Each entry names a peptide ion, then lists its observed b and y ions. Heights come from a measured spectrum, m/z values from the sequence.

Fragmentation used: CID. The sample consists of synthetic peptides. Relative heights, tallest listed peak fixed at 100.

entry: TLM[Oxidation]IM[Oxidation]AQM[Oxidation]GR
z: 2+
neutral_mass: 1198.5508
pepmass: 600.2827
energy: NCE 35
mz: [175.1190, 215.1390, 232.1404, 289.6394, 362.1744, 363.1571, 379.1758, 475.2585, 493.2168, 507.2344, 549.7589, 578.2715, 622.2939, 693.3310, 725.3069, 821.3896, 838.3910, 968.4250, 985.4264, 1025.4464]
i: [2, 4, 6, 2, 8, 1, 11, 8, 100, 14, 7, 39, 8, 7, 29, 6, 32, 6, 16, 5]
assignment: ["y1", "b2", "y2", "y5(2+)", "b3", "y6(2+)", "y3", "b4", "y8(2+)", "y4", "y9(2+)", "y5", "b5", "b6", "y6", "b7", "y7", "b8", "y8", "b9"]

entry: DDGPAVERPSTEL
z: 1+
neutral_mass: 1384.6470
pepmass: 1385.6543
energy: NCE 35
mz: [546.2770, 684.2835, 702.3781, 831.4207, 840.3846, 930.4891, 1001.5262, 1024.4694, 1098.5790, 1155.6005, 1254.5597, 1270.6273]
i: [1, 2, 13, 1, 4, 1, 1, 5, 2, 100, 12, 13]
assignment: ["y5", "b7", "y6", "y7", "b8", "y8", "y9", "b10", "y10", "y11", "b12", "y12"]

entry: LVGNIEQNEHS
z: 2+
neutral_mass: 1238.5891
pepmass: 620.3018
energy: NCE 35
mz: [213.1598, 243.1088, 270.1812, 372.1514, 384.2242, 428.6934, 486.1943, 497.3082, 514.2256, 563.7598, 567.7805, 626.3508, 743.2955, 754.4094, 856.3795, 868.4523, 970.4225, 997.4949, 1027.4440, 1126.5123]
i: [14, 5, 3, 3, 12, 3, 21, 29, 28, 21, 17, 3, 100, 5, 25, 1, 9, 3, 92, 1]
assignment: ["b2", "y2", "b3", "y3", "b4", "y7(2+)", "y4", "b5", "y9(2+)", "y10(2+)", "b10(2+)", "b6", "y6", "b7", "y7", "b8", "y8", "b9", "y9", "y10"]

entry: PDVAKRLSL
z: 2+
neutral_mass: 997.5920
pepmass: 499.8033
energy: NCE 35
mz: [213.0870, 219.1339, 308.7107, 312.1554, 332.2180, 344.2292, 383.1925, 390.7400, 393.7634, 434.2560, 451.2769, 488.3191, 616.4141, 667.3886, 687.4512, 780.4727, 786.5196, 901.5466]
i: [39, 2, 2, 23, 2, 5, 9, 9, 100, 40, 36, 18, 32, 5, 47, 4, 32, 9]
assignment: ["b2", "y2", "y5(2+)", "b3", "y3", "y6(2+)", "b4", "b7(2+)", "y7(2+)", "b8(2+)", "y8(2+)", "y4", "y5", "b6", "y6", "b7", "y7", "y8"]

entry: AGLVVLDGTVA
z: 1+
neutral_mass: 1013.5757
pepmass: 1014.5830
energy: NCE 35
mz: [553.3708, 575.3035, 668.3978, 674.3719, 725.4192, 826.4669, 925.5353]
i: [10, 10, 21, 3, 10, 66, 100]
assignment: ["b6", "y6", "b7", "y7", "b8", "b9", "b10"]

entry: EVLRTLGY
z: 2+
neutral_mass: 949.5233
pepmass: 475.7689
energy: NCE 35
mz: [182.0812, 229.1183, 239.1026, 342.2024, 352.1867, 361.7134, 385.2320, 453.2344, 498.3035, 609.3355, 712.4352, 722.4196, 769.4567]
i: [45, 6, 100, 9, 6, 10, 4, 13, 3, 22, 13, 19, 14]
assignment: ["y1", "b2", "y2", "b3", "y3", "y6(2+)", "b7(2+)", "y4", "b4", "y5", "b6", "y6", "b7"]